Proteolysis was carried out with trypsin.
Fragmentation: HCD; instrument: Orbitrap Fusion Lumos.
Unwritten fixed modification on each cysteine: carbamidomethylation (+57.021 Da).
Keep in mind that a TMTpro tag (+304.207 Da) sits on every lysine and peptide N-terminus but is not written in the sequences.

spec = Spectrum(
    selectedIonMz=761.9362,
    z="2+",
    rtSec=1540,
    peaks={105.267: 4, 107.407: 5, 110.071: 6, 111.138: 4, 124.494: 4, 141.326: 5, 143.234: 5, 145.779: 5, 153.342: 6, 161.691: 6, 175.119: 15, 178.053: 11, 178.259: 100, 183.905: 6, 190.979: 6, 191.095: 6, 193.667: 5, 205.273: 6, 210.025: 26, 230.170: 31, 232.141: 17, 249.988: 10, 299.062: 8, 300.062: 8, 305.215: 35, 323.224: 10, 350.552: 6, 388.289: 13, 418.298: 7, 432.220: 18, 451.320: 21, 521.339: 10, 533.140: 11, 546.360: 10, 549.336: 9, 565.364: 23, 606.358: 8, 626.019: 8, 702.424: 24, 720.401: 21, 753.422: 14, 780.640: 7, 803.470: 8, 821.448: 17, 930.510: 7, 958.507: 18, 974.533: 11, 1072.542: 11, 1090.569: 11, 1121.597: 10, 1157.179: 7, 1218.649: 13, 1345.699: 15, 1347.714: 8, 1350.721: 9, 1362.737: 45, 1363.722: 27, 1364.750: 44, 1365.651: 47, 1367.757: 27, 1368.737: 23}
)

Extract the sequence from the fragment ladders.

Precursor m/z 761.9362, charge 2+, neutral mass 1521.858 Da.

y series read C-terminus first; origin at water plus a proton (19.018):
y1 451.320: +432.302 = K(+304.21)
y2 565.364: +114.044 = N
y3 702.424: +137.060 = H
y4 803.470: +101.046 = T
y6 974.533: +171.063 = a gap that fits G + N (order open)
y7 1121.597: +147.064 = F
Gap from the last y ion to MH+: 401.27 = P with the terminal +304.21

Beginning at a proton (1.007), read the b ions from the N-terminus:
b2 549.336: +548.329 = a gap that fits F + P, or L/I + M, after taking off the terminal +304.21 (order open)
b3 606.358: +57.022 = G
b4 720.401: +114.043 = N
b5 821.448: +101.047 = T
b6 958.507: +137.059 = H
b7 1072.542: +114.035 = N
From the last b ion to the whole peptide (MH+, less water): 432.31 = K(+304.21)

The matched sequence, PFGNTHNK, has a theoretical mass of 1521.855 Da.

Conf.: high
What each peak is: {"110.071": "Imm-H", "305.215": "tag ion", "451.320": "y1", "521.339": "a2", "549.336": "b2", "565.364": "y2", "606.358": "b3", "702.424": "y3", "720.401": "b4", "753.422": "precursor-NH3²⁺", "803.470": "y4", "821.448": "b5", "930.510": "a6", "958.507": "b6", "974.533": "y6", "1072.542": "b7", "1121.597": "y7"}